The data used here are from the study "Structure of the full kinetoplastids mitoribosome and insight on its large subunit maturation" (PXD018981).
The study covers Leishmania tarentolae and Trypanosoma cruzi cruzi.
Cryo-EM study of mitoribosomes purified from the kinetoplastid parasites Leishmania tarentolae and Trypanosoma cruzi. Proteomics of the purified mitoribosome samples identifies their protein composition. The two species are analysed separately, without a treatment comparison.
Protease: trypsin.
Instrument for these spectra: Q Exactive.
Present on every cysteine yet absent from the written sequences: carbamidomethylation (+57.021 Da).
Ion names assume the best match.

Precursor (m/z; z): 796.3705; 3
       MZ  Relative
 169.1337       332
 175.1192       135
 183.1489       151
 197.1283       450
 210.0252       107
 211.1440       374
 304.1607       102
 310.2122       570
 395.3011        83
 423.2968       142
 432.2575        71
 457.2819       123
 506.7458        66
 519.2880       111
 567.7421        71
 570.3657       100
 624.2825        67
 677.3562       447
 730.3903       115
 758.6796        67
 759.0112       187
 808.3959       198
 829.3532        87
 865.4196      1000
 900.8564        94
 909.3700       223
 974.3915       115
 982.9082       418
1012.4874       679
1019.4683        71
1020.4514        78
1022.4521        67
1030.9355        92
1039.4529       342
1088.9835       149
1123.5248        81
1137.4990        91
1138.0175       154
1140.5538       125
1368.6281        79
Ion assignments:
mz,ion
169.1337,internal-PV-CO
175.1192,y1+
183.1489,a2+
197.1283,internal-PV
211.1440,b2+
304.1607,y2+
310.2122,b3+
395.3011,a4+
423.2968,b4+
432.2575,y3+
457.2819,internal-PVIF
506.7458,y9++
519.2880,y4+
570.3657,b5+
677.3562,y6+
730.3903,b6+
758.6796,y19+++
808.3959,y7+
829.3532,y14++
865.4196,y8+
900.8564,y15-NH3++
909.3700,y15++
974.3915,y16-NH3++
982.9082,y16++
1012.4874,y9+
1019.4683,b8+
1030.9355,y17-NH3++
1039.4529,y17++
1088.9835,y18++
1123.5248,y10-NH3+
1137.4990,y19++
1140.5538,y10+
1368.6281,y12+
Matches:
#1 IPVIFCCENNQFGMGTSKER (firm, 99%)
Molecular formula: C101H159N29O32S3 | Error: +1.2 ppm | Precursor neutral mass: 2386.090 Da | Order not shown by the fragments: C7-E8, G15-T16